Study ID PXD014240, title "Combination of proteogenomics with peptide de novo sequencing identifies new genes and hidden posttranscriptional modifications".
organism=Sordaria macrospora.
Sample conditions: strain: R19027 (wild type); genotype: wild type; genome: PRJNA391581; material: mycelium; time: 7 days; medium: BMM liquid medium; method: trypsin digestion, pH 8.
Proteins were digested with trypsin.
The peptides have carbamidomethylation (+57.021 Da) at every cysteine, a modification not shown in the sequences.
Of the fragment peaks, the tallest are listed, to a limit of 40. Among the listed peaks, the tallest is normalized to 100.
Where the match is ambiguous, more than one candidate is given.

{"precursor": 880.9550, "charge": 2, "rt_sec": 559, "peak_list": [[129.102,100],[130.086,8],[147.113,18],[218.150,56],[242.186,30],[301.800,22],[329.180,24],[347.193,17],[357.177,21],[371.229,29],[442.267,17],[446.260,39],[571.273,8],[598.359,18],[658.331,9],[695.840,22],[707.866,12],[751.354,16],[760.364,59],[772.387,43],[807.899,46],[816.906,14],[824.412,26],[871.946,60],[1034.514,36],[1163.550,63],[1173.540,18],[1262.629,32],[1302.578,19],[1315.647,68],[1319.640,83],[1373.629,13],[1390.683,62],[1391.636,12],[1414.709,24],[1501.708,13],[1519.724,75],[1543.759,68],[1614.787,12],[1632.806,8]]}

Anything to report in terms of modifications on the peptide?
No modification to report.

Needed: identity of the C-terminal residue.
K, that is, lysine.

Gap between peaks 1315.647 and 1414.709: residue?
The match is valine (V): gap 99.062, residue mass 99.068.

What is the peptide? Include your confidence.
LKEAGVETSREDVEAK
How sure: almost certain

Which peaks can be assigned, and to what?
129.102 (y1-H2O) | 130.086 (y1-NH3) | 147.113 (y1) | 218.150 (y2) | 242.186 (b2) | 329.180 (y3-H2O) | 347.193 (y3) | 357.177 (EAGV internal) | 371.229 (b3) | 442.267 (b4) | 446.260 (y4) | 598.359 (b6) | 658.331 (b12²⁺) | 695.840 (y13²⁺) | 707.866 (b13²⁺) | 751.354 (y14-H2O²⁺) | 760.364 (y14²⁺) | 772.387 (b14²⁺) | 807.899 (b15²⁺) | 824.412 (y15²⁺) | 871.946 (precursor-H2O²⁺) | 1034.514 (y9) | 1163.550 (y10) | 1262.629 (y11) | 1315.647 (b12) | 1319.640 (y12) | 1373.629 (y13-NH3) | 1390.683 (y13) | 1414.709 (b13) | 1501.708 (y14-H2O) | 1519.724 (y14) | 1543.759 (b14) | 1614.787 (b15)

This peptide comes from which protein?
Elongation factor 3 (SMACR_03040, A0A8S8ZNZ7), residues 523 to 538.

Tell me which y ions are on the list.
y1, y2, y3, y4, y9, y10, y11, y12, y13, y14 and y15.